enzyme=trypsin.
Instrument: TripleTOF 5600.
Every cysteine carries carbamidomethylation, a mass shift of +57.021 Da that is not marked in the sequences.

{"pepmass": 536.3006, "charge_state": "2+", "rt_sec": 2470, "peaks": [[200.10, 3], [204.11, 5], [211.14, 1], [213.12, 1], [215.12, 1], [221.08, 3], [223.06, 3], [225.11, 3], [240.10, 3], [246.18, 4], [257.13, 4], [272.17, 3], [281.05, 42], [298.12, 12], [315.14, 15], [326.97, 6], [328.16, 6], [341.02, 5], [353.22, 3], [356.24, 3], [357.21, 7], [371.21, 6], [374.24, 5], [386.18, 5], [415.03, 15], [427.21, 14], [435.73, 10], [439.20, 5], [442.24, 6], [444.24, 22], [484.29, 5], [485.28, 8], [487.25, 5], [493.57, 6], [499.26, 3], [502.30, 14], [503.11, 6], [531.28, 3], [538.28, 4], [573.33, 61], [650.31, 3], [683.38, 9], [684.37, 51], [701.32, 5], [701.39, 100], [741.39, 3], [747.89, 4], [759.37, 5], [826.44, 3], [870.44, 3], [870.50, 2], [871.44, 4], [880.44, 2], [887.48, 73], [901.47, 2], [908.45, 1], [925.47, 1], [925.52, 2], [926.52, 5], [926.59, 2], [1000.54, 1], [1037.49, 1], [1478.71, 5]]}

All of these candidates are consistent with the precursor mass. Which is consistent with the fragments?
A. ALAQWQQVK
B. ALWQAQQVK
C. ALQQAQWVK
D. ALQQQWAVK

B, peptide ALWQAQQVK.

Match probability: 99%
Interpreted peaks: int(QA) 200.10 | y2 246.18 | int(WQ) 315.14 | int(QAQ) 328.16 | y3-NH3 357.21 | b3 371.21 | y3 374.24 | y7-NH3^2 435.73 | y7^2 444.24 | y4-NH3 485.28 | b4 499.26 | y4 502.30 | y5 573.33 | y6-NH3 684.37 | y6 701.39 | b7 826.44 | y7-NH3 870.44 | y7 887.48 | b8-NH3 908.45